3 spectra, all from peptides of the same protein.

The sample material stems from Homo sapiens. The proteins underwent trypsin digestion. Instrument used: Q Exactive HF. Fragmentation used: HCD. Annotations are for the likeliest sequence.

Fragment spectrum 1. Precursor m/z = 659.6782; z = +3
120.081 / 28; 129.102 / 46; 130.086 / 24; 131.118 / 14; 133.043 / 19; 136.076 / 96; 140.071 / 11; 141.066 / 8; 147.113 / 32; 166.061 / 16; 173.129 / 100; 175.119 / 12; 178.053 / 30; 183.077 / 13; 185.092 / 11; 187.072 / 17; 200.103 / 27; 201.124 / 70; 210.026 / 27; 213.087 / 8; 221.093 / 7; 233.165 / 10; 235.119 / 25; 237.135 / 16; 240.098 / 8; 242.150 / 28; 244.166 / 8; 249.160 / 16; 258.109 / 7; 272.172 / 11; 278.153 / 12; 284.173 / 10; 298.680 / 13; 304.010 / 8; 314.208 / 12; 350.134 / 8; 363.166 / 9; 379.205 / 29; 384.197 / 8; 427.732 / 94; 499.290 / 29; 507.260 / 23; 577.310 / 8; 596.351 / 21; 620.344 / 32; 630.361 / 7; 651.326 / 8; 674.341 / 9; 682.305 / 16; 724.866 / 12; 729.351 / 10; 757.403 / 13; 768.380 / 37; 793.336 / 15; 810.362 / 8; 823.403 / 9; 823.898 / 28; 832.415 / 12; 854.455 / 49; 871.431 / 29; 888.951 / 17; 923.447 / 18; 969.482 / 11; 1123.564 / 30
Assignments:
147.113  y1 +K
278.153  y2 +M
507.260  y4 +TQ
620.344  y5 +L
757.403  y6 +H
379.205  y6++
854.455  y7 +P
427.732  y7++
969.482  y8 +D
674.341  y11++ +SYK
724.866  y12++ +T
768.380  y13++ +S
832.415  y14++ +Q
888.951  y15++ +L
201.124  b2 +SL
314.208  b3 +L
1123.564  b10
129.102  y1-H2O
130.086  y1-NH3
823.403  y14-H2O++
823.898  y14-NH3++
173.129  a2
185.092  internal DP-CO
213.087  internal DP
235.119  internal PH
242.150  internal LQ
577.310  internal PHLTQ
136.076  Imm-Y
Candidate peptides:
1. SLLQSTSYKDPHLTQMK - 99%

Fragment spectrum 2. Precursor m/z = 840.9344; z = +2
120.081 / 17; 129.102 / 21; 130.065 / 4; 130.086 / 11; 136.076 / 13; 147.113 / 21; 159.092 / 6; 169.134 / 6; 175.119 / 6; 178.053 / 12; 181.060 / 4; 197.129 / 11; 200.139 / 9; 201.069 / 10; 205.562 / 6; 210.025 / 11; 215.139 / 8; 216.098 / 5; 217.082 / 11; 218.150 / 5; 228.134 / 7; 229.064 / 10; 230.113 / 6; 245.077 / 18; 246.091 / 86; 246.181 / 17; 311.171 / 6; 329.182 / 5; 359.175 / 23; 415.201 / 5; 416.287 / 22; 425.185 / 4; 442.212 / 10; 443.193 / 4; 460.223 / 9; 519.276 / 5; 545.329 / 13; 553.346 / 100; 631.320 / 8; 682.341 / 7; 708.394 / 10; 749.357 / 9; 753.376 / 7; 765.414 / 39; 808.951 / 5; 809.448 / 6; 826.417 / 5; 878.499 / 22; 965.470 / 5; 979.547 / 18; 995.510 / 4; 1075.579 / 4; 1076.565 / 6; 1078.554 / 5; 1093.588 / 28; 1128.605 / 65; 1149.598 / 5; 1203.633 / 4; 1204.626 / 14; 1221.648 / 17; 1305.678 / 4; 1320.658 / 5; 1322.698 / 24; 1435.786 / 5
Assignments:
147.113  y1 +K
246.181  y2 +V
416.287  y4 +GI
545.329  y5 +E
708.394  y6 +Y
765.414  y7 +G
878.499  y8 +L
979.547  y9 +T
1093.588  y10 +N
1221.648  y11 +Q
1322.698  y12 +T
1435.786  y13 +L
246.091  b2 +MN
359.175  b3 +L
460.223  b4 +T
129.102  y1-H2O
130.086  y1-NH3
1075.579  y10-H2O
1076.565  y10-NH3
1203.633  y11-H2O
1204.626  y11-NH3
1305.678  y12-NH3
229.064  b2-NH3
442.212  b4-H2O
443.193  b4-NH3
197.129  internal LT-H2O
200.139  internal NL-CO
215.139  internal LT
216.098  internal NT
228.134  internal NL
230.113  internal TQ
311.171  internal NLT-H2O
329.182  internal NLT
136.076  Imm-Y
Candidate peptides:
1. MNLTQNTLGYEGIVK - 99%
Another precursor seems to contribute: DEFTNTC(+57.02)PSDKEVEIAYSDVAK [z=3] - y2 218.150, b2 245.077, y5 519.276, y6 682.341, y7 753.376, y9 995.510

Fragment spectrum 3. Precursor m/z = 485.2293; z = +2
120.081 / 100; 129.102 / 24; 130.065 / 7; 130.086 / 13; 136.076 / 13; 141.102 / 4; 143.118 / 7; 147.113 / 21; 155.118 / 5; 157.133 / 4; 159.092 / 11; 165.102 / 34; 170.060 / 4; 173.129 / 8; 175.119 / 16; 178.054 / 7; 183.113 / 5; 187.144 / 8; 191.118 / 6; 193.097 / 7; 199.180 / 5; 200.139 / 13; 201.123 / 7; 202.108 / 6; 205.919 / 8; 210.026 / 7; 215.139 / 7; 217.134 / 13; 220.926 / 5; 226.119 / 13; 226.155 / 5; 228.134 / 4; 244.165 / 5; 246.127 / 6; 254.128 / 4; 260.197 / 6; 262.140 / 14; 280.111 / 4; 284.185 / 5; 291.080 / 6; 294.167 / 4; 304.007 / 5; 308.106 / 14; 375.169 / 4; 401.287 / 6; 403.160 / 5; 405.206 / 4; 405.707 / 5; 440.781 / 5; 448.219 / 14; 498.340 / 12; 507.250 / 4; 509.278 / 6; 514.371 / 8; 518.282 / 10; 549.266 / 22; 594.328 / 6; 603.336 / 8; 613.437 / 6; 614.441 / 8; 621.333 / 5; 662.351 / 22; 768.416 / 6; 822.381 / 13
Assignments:
147.113  y1 +K
262.140  y2 +D
448.219  y3 +W
549.266  y4 +T
662.351  y5 +I
822.381  y6 +C(+57.02)
308.106  b2 +FC(+57.02)
129.102  y1-H2O
130.086  y1-NH3
280.111  a2
375.169  internal C(+57.02)IT
403.160  internal TWD
120.081  Imm-F
159.092  Imm-W
Candidate peptides:
1. FC(+57.02)ITWDK - 99%

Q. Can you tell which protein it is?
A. NACHT, LRR and PYD domains-containing protein 14 (NLRP14, Q86W24).

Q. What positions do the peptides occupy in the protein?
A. FCITWDK (134-140), SLLQSTSYKDPHLTQMK (513-529), MNLTQNTLGYEGIVK (1019-1033).

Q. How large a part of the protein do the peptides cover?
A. 39/1093 residues (4%).